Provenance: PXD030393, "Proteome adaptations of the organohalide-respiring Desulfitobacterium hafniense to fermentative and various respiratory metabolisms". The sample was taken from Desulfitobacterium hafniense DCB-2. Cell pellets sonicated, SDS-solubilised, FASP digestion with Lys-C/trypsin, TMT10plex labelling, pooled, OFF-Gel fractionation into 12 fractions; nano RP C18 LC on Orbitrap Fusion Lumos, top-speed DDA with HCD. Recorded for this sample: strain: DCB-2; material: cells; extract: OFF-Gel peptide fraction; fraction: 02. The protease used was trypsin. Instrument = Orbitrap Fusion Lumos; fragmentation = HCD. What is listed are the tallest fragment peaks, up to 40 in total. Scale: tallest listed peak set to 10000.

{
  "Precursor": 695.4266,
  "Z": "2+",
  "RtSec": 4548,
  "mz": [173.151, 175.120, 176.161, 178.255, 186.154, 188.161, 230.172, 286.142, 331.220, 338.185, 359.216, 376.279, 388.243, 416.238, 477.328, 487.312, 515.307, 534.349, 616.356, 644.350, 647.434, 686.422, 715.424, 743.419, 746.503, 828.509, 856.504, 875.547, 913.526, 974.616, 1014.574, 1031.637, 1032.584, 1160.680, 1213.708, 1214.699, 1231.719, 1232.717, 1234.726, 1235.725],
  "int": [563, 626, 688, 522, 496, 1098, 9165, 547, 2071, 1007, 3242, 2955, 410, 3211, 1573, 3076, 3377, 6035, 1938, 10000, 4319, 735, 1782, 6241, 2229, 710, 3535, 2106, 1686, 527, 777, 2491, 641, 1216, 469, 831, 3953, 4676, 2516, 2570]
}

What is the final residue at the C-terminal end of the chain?
Lysine (K)

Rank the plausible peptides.
#1 [TMT6plex]-Q[Deamidated]GVEVIGTK[TMT6plex], probability 99%

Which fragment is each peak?
| m/z | ion |
|---|---|
| 230.172 | tag ion |
| 286.142 | internal GVE |
| 331.220 | a1+ |
| 359.216 | b1+ |
| 376.279 | y1+ |
| 388.243 | a2+ |
| 416.238 | b2+ |
| 477.328 | y2+ |
| 487.312 | a3+ |
| 515.307 | b3+ |
| 534.349 | y3+ |
| 616.356 | a4+ |
| 644.350 | b4+ |
| 647.434 | y4+ |
| 686.422 | precursor-H2O++ |
| 715.424 | a5+ |
| 743.419 | b5+ |
| 746.503 | y5+ |
| 828.509 | a6+ |
| 856.504 | b6+ |
| 875.547 | y6+ |
| 913.526 | b7+ |
| 974.616 | y7+ |
| 1014.574 | b8+ |
| 1031.637 | y8+ |

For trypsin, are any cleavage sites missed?
Missed sites: 0.

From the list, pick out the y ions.
y1, y2, y3, y4, y5, y6, y7 and y8.

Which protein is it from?
PRC-barrel domain-containing protein (Dhaf_3061, B8G023), residues 89 to 97.